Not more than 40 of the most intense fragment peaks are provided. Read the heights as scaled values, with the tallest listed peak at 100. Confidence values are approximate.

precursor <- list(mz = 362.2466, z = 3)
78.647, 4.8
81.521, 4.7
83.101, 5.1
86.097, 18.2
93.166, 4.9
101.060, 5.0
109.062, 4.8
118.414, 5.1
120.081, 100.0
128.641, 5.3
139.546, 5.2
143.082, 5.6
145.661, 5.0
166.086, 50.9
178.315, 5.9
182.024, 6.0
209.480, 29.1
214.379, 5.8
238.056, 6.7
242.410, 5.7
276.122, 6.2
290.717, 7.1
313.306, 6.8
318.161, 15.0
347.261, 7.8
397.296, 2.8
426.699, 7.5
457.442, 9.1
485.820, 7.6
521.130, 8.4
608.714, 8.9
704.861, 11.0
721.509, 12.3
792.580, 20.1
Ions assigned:
mz,ion
86.097,imm(L/I)
120.081,imm(F)
166.086,y(1)
721.509,b(6)
Leading candidate: KRLPLLVVF [90%]
Modified residues: none
Calculated monoisotopic mass: 1083.7168 Da
Error: +1.0 ppm
Bonds covered: 2 of 8
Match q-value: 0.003
Organism: Homo sapiens
Precursor neutral mass: 1083.718 Da

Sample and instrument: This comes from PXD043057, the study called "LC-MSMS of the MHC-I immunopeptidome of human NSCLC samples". Organism(s): Homo sapiens. Protease digestion: not performed. MS instrument: orbitrap.